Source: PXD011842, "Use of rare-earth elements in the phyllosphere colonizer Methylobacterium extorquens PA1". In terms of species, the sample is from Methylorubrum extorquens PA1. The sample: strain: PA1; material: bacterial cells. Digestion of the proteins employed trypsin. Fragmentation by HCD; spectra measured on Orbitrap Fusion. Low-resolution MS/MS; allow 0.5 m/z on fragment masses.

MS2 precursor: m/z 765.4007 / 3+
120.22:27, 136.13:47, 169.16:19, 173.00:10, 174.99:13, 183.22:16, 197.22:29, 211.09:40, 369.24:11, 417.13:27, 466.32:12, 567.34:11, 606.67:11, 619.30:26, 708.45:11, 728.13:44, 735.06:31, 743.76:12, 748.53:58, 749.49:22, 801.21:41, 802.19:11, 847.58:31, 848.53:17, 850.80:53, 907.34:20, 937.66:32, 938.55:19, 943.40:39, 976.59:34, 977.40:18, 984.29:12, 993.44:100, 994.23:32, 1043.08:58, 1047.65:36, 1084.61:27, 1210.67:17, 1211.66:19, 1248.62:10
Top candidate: LPVTALVDQFYAEVEAMGGKR
Probability: 99%
Lower-ranked matches: n/a
Molecular formula: C103H164N26O31S
Monoisotopic mass: 2293.1777 Da
Intensity explained: 73%
Bonds covered: 16 of 20
Stretches of unproven order: T4-A5, A16-M17, G18-K20
Assigned peaks:
120.22,imm. F
136.13,imm. Y
174.99,y1
183.22,a2
211.09,b2
417.13,y4
567.34,y15^3 or a6
619.30,y6
728.13,y20^3
743.76,y13^2
748.53,y7
749.49,y7 13C
801.21,y14^2
847.58,y8
848.53,y8 13C
850.80,y15^2
907.34,y16^2
937.66,b9
938.55,b9 13C
976.59,y9
977.40,y9 13C
984.29,y18-H2O^2
993.44,y18^2
1047.65,y10
1084.61,b10
1210.67,y11